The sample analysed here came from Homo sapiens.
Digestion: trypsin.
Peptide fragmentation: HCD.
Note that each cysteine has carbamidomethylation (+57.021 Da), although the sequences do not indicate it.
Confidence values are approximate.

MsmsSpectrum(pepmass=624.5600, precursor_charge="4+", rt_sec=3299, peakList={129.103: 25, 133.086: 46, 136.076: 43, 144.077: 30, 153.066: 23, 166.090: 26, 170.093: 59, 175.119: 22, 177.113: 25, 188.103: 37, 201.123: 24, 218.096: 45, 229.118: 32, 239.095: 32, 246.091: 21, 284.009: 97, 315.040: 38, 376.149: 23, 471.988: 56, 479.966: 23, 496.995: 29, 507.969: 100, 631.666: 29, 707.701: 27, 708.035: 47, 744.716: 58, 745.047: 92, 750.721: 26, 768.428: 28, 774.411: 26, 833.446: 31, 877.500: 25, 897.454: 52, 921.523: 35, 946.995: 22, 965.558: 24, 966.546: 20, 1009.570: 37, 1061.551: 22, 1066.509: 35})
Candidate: NMQDLVEDLKNKYEDEINKR with an M+1 precursor (medium); alternatively NMQ[Deamidated]DLVEDLKNKYEDEINKR (very low)
Deamidation and a 13C precursor both add about 1 Da.
Observed mass: 2494.211 Da (M+1 peak)
Peak annotations (first sequence): 175.119 [y(1) +R], 774.411 [y(6)], 1066.509 [y(8) +YE], 897.454 [y(14) 2+], 946.995 [y(15) 2+ +V], 631.666 [y(15) 3+], 707.701 [y(17) 3+ +DL], 246.091 [b(2) +NM], 218.096 [a(2)], 136.076 [imm Y], 708.035 [y(17) 3+ 13C]